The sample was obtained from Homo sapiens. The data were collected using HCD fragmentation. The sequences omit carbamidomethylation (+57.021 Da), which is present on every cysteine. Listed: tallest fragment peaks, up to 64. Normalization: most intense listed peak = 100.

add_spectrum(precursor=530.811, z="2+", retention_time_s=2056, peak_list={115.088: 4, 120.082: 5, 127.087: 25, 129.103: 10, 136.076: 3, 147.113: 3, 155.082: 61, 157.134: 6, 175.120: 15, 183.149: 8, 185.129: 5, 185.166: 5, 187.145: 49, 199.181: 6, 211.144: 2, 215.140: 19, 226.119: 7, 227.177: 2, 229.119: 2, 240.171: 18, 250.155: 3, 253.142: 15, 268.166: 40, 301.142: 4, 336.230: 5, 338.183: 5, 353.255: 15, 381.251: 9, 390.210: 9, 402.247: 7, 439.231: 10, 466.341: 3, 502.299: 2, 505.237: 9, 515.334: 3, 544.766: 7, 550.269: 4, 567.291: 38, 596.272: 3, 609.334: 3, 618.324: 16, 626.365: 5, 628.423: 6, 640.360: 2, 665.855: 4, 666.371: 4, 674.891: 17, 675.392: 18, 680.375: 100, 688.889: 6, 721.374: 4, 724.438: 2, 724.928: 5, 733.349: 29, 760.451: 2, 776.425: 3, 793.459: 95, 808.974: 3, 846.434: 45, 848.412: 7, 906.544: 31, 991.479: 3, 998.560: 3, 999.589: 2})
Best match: GPIILQTYR
Confidence: 99%
Lower-ranked matches: none close
Formula: C49H81N13O13
Share of listed intensity explained: 58%
Bond coverage: 8 of 8
Precursor neutral mass: 1059.607 Da
Stretches of unproven order: none
Peak annotations: 127.087 is a2, 136.076 is imm Y, 155.082 is b2, 175.120 is y1, 183.149 is int(PI-CO), 199.181 is int(II-CO), 211.144 is int(PI), 227.177 is int(II), 240.171 is a3, 250.155 is b3-H2O, 268.166 is b3, 338.183 is y2, 353.255 is a4, 381.251 is b4, 439.231 is y3, 502.299 is y8++, 550.269 is y4-NH3, 567.291 is y4, 680.375 is y5, 776.425 is y6-NH3, 793.459 is y6, 906.544 is y7